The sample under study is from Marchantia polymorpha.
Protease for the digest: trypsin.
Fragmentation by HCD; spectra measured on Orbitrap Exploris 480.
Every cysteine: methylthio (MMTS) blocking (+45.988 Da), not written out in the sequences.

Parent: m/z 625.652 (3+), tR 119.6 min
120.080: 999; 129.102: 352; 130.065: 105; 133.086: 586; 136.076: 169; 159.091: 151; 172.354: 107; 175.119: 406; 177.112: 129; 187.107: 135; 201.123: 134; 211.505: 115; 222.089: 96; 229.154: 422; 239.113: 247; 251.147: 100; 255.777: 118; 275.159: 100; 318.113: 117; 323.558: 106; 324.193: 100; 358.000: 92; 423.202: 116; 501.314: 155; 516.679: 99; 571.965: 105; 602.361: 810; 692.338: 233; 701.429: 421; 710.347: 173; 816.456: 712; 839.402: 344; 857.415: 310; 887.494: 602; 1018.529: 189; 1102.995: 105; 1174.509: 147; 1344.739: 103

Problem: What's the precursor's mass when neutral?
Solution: 1873.934 Da, from (m/z − 1.00728) × 3.

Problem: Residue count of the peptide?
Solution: Number of residues: 17.

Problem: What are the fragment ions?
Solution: 175.119 y1 +R | 501.314 y4 +NLV | 602.361 y5 +T | 701.429 y6 +V | 816.456 y7 +D | 887.494 y8 +A | 1018.529 y9 +M | 239.113 b2 +TH | 423.202 b4 +PS | 710.347 b7 +ISS | 857.415 b8 +F | 1174.509 b11 +MAD | 692.338 b7-H2O | 839.402 b8-H2O | 201.123 internal SI | 318.113 internal MAD | 120.080 imm F

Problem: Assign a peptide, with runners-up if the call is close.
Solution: THPSISSFMADVTNLVR
Chance of being right: 99%
Close rivals: n/a

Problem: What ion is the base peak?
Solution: It is imm F at m/z 120.080: the immonium ion of phenylalanine.

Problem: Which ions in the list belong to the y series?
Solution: y1, y4, y5, y6, y7, y8 and y9.

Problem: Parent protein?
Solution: Biotin carboxyl carrier protein of acetyl-CoA carboxylase (AXG93_369s1080, A0A176VSK0), residues 166 to 182; the same sequence is also encoded elsewhere (other genes: 1).